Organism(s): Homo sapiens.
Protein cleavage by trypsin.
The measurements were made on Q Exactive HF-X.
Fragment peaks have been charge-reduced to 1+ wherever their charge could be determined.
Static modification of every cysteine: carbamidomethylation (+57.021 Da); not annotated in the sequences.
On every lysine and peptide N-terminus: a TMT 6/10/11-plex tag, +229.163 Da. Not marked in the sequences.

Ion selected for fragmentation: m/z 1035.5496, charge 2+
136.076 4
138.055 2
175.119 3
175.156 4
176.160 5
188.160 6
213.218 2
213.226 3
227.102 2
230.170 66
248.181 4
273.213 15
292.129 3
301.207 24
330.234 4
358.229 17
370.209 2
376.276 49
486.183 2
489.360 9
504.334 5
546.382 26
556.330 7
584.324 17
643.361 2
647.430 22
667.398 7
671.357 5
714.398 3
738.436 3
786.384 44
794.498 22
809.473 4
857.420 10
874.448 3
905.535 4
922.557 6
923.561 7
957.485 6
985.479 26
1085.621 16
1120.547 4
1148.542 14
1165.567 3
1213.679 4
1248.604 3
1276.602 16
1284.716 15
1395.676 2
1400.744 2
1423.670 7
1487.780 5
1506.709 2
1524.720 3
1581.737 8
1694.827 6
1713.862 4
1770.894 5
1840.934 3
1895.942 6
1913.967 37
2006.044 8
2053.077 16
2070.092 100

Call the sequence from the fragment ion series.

Precursor record: m/z 1035.5496 | charge 2+ | neutral mass 2069.085 Da.

Stepping through the y ions from the C-terminus, beginning from water plus a proton (19.018):
y1 376.276: +357.258 = K(+229.16)
y2 489.360: +113.084 = L/I
y3 546.382: +57.022 = G
y4 647.430: +101.048 = T
y5 794.498: +147.068 = F
y6 922.557: +128.059 = Q
y7 1085.621: +163.064 = Y
y8 1213.679: +128.058 = Q
y9 1284.716: +71.037 = A
Mass difference, last y ion to MH+: 785.38 = a gap that this step does not resolve

b ladder, read from the N-terminal end, beginning with a proton (1.007):
b1 301.207: +300.200 = A with the terminal +229.16
b2 358.229: +57.022 = G
b4 584.324: +226.095 = a gap that fits E + P (order open)
b5 671.357: +87.033 = S
b6 786.384: +115.027 = D
b7 857.420: +71.036 = A
b8 985.479: +128.059 = Q
b9 1148.542: +163.063 = Y
b10 1276.602: +128.060 = Q
b11 1423.670: +147.068 = F
b12 1524.720: +101.050 = T
b13 1581.737: +57.017 = G
b14 1694.827: +113.090 = L/I
MH+ - H2O - last b ion: 357.25 = K(+229.16)

Together the steps give AG[226.095]SDAQYQFTGLK, with each open stretch written as its mass. L is written for L/I.

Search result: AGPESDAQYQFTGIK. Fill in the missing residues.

The gap of 226.095 is PE, calculated 226.095.
Peptide mass: 2069.084 Da (calculated).

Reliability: 0.99
Peak assignments:
imm. Y	136.076
int(PE)	227.102
whole tag	230.170
a1	273.213
int(QY)	292.129
b1	301.207
a2	330.234
b2	358.229
y1	376.276
y2	489.360
y3	546.382
a4	556.330
b4	584.324
a5	643.361
y4	647.430
b5	671.357
b6	786.384
y5	794.498
b7	857.420
y6-NH3	905.535
y6	922.557
a8	957.485
b8	985.479
y7	1085.621
a9	1120.547
b9	1148.542
y8	1213.679
a10	1248.604
b10	1276.602
y9	1284.716
a11	1395.676
b11	1423.670
b12-H2O	1506.709
b12	1524.720
b13	1581.737
b14	1694.827
precursor	2070.092